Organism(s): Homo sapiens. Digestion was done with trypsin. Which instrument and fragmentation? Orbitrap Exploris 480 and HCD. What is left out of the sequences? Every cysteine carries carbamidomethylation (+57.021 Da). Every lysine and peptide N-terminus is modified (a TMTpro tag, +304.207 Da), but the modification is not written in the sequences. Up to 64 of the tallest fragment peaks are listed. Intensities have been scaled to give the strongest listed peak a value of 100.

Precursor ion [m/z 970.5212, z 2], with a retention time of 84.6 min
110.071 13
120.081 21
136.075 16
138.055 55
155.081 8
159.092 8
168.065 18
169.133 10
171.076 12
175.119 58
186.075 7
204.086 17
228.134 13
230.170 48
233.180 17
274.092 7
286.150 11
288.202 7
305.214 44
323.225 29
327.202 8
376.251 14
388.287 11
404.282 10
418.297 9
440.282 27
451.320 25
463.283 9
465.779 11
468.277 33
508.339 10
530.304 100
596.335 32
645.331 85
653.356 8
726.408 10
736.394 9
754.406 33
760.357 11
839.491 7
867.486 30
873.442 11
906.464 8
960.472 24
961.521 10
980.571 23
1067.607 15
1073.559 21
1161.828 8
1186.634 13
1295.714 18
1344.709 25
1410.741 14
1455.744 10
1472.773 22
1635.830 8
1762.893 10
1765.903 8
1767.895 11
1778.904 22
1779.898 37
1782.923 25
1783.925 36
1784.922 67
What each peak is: 175.119 y1 +R, 530.304 y4 +NLQ, 645.331 y5 +D, 760.357 y6 +D, 873.442 y7 +I, 960.472 y8 +S, 1073.559 y9 +L, 1186.634 y10 +I, 1344.709 y12 +GT, 1472.773 y13 +Q, 468.277 b1 +Y, 596.335 b2 +Q, 653.356 b3 +G, 754.406 b4 +T, 867.486 b5 +I, 980.571 b6 +L, 1067.607 b7 +S, 1295.714 b9 +ID, 1410.741 b10 +D, 286.150 y2-NH3, 1455.744 y13-NH3, 736.394 b4-H2O, 440.282 a1, 726.408 a4, 839.491 a5, 961.521 prec-H2O++, 228.134 int. NL, 136.075 imm. Y, 305.214 cleaved tag
Candidates:
1. YQGTILSIDDNLQR, probability 99%
Mods: only the fixed ones | Molecular formula: C78[13C]7H139N21[15N]2O28 | Calculated mass: 1939.0335 Da | Mass error: -2.9 ppm | Share of listed intensity explained: 54% | Bonds covered: 11 of 13 | Source protein: Desmoglein-1 (DSG1, Q02413) | Organism: Homo sapiens | Precursor neutral mass: 1939.028 Da | Order taken from the database: N11-Q13